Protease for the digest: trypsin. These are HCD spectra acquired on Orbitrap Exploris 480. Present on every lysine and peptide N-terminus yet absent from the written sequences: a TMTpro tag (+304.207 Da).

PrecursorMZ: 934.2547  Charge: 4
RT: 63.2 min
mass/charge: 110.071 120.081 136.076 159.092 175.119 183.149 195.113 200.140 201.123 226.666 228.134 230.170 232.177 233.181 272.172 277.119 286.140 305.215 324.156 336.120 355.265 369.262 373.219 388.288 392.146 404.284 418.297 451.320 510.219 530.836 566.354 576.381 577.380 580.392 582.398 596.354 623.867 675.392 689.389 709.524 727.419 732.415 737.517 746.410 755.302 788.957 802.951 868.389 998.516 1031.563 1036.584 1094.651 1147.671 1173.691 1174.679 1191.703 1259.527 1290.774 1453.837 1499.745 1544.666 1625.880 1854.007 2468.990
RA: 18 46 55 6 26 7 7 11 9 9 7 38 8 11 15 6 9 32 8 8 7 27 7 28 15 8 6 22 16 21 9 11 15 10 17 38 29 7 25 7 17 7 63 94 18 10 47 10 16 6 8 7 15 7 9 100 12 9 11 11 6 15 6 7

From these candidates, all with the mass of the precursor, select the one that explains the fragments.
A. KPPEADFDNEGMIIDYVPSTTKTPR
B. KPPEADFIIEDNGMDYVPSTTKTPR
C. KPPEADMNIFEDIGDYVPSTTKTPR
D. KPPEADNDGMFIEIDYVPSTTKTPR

Choice C (KPPEADMNIFEDIGDYVPSTTKTPR). Matching the b and y ions to the spectrum gives 14 for A, 14 for B, 20 for C and 14 for D.

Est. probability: 99%
Peak assignments: {"imm. F": 120.081, "imm. Y": 136.076, "y1": 175.119, "int. PP": 195.113, "int. NI-CO": 200.140, "int. NI": 228.134, "y2": 272.172, "int. FE": 277.119, "int. DIG": 286.140, "tag ion": 305.215, "int. PPE": 324.156, "int. GDY": 336.120, "b1 2+": 369.262, "y3": 373.219, "int. FED": 392.146, "int. PPEAD": 510.219, "b4 2+": 530.836, "b5 2+": 566.354, "y8 2+": 596.354, "b6 2+": 623.867, "b7 2+": 689.389, "a1": 709.524, "y10 2+": 727.419, "b1": 737.517, "b8 2+": 746.410, "b9 2+": 802.951, "b12 2+": 998.516, "y7": 1094.651, "y8-H2O": 1173.691, "y8-NH3": 1174.679, "y8": 1191.703, "y9": 1290.774, "y10": 1453.837, "y12": 1625.880, "y14": 1854.007}